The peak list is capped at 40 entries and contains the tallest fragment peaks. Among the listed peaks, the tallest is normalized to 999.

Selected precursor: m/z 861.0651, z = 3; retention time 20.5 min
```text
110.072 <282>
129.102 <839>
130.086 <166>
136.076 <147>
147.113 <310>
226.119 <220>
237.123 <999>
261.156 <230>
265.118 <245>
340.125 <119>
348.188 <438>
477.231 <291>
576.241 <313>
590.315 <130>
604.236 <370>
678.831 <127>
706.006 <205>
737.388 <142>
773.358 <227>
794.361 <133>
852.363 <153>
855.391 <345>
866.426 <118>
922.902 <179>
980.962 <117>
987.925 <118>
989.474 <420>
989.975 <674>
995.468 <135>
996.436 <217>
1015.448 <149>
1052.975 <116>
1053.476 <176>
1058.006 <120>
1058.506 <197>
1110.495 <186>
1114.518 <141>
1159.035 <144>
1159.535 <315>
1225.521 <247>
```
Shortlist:
#1 TYSDHPEK(+57.02)VNKDDEEFIESNK, favoured, 65%
#2 TYSDHPE(+57.02)KVNKDDEEFIESNK, outside chance, 5%
These differ only in where the modification sits.
Fragment assignments (first sequence): 110.072 is Imm-H, 129.102 is y1-H2O, 130.086 is y1-NH3, 136.076 is Imm-Y, 147.113 is y1, 237.123 is a2, 261.156 is y2, 265.118 is b2, 340.125 is internal SDH, 348.188 is y3, 477.231 is y4, 576.241 is a5, 590.315 is y5, 604.236 is b5, 678.831 is b11++, 737.388 is y6, 855.391 is parent-NH3+++, 866.426 is y7, 922.902 is b15++, 980.962 is y16-NH3++, 987.925 is b16-NH3++, 989.474 is y16++, 989.975 is y16++ M+1, 995.468 is y8, 996.436 is b16++, 1015.448 is b8, 1052.975 is b17++, 1053.476 is b17++ M+1, 1058.006 is y17++, 1058.506 is y17++ M+1, 1110.495 is y9, 1114.518 is b9, 1159.035 is y19++, 1159.535 is y19++ M+1, 1225.521 is y10

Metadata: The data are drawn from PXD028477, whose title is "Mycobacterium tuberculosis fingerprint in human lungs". Organisms in this study: Homo sapiens and Mycobacterium tuberculosis H37Rv. Conditions of this sample: material: exhaled breath condensate; extract: total protein, trypsin digest. Protease: trypsin. MS/MS acquired on Q Exactive HF-X.